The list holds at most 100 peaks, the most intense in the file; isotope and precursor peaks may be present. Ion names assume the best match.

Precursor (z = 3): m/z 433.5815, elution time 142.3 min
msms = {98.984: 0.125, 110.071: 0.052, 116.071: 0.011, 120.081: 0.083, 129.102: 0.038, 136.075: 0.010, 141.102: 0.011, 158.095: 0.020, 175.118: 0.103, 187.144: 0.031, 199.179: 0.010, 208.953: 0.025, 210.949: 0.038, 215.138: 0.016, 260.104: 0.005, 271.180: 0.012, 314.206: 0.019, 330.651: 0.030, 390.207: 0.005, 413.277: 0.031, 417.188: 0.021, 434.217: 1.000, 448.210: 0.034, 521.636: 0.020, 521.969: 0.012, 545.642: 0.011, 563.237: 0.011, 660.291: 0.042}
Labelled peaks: y1 = 175.118 | y4 = 448.210 | y5 = 563.237 | y6 = 660.291 | y6(2+) = 330.651 | b2 = 215.138 | b3 = 314.206 | b4 = 413.277 | y1-NH3 = 158.095 | a2 = 187.144
Candidate: TIVVILPDSGER
Estimated confidence: likely
Close rivals: TLVVILPDSGER (long shot)
The I/L forms fit the peaks equally well.
Observed mass: 1297.723 Da

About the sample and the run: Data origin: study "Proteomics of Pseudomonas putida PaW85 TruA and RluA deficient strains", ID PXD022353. The sample comes from Pseudomonas putida KT2440. The sample: strain: PaW85 (KT2440 isogenic); material: whole cells; genotype: rluA deletion; medium: M9 glucose + casamino acids; time: mid-log phase. Proteolytic enzyme: trypsin. MS/MS acquired on LTQ Orbitrap XL.